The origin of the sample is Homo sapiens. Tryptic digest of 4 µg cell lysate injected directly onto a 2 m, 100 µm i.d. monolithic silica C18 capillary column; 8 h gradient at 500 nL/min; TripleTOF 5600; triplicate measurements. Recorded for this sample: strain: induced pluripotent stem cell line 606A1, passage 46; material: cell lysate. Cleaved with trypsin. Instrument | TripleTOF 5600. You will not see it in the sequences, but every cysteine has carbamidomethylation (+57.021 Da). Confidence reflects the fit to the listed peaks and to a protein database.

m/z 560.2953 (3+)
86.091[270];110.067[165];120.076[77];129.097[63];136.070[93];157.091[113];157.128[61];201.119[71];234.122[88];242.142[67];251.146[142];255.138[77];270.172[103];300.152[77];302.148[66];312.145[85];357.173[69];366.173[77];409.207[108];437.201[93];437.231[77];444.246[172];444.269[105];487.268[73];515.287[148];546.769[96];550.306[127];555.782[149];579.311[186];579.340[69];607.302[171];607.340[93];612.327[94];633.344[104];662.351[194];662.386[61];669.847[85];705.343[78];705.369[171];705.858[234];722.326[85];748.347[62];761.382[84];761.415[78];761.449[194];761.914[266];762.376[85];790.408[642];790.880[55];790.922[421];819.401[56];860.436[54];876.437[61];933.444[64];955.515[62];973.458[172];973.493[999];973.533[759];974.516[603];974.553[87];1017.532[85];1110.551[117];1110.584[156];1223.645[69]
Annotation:
ion	m/z
y_9	973.493
y_15++	790.408
y_14++	761.914
y_6	662.351
y_4	444.246
y_13++	705.369
y_10	1110.584
y_10++	555.782
y_5	515.287
y_10-H2O++	546.769
y_11++	612.327
y_12++	669.847
b_10	1017.532
y_7	761.415
internal LAD	300.152
internal DLH	366.173
y_9++	487.268
internal GLAD	357.173
y_11	1223.645
y_9-H2O	955.515
y_8	876.437
Candidate sequences:
1. VGLADLHPDVFATAPR: 0.99
Elemental formula: C76H119N21O22
Theoretical neutral mass: 1677.8839 Da
Precursor error: -11.8 ppm
Matched intensity: 39%
From protein: Large ribosomal subunit protein uL4m (MRPL4, Q9BYD3)
Measured neutral mass: 1677.864 Da
Order not shown by the fragments: T13-R16